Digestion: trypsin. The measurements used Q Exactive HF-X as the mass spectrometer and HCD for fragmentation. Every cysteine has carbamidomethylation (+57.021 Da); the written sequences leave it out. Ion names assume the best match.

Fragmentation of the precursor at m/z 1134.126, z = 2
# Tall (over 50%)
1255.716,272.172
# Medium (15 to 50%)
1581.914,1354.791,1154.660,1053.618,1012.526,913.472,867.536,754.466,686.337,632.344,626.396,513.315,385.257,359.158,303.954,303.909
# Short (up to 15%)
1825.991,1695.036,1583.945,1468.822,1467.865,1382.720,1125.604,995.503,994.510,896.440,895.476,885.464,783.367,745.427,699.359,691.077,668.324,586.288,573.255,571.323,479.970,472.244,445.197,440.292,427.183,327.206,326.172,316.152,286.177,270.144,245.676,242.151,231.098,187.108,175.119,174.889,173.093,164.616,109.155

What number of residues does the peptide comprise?
Length: 19 residues.

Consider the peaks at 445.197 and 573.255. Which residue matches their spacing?
The distance between the peaks is 128.058, which fits the residue mass of glutamine (Q), 128.059.

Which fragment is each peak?
175.119 = y1 +R | 272.172 = y2 +P | 385.257 = y3 +I | 513.315 = y4 +Q | 626.396 = y5 +L | 754.466 = y6 +Q | 867.536 = y7 +L | 1053.618 = y8 +W | 1154.660 = y9 +T | 1255.716 = y10 +T | 1354.791 = y11 +V | 1467.865 = y12 +L | 1581.914 = y13 +N | 316.152 = b3 +DVT | 445.197 = b4 +E | 573.255 = b5 +Q | 686.337 = b6 +L | 913.472 = b8 +NL | 1012.526 = b9 +V | 427.183 = b4-18 | 668.324 = b6-18 | 783.367 = b7-17 | 896.440 = b8-17 | 994.510 = b9-18 | 995.503 = b9-17 | 1382.720 = b12-18 | 187.108 = a2 | 885.464 = a8 | 1125.604 = parent-17(2+) | 231.098 = internal-TE | 242.151 = internal-QL | 327.206 = internal-NLV | 359.158 = internal-TEQ | 472.244 = internal-TEQL

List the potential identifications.
DVTEQLNLVTTWLQLQIPR
Probability: 99%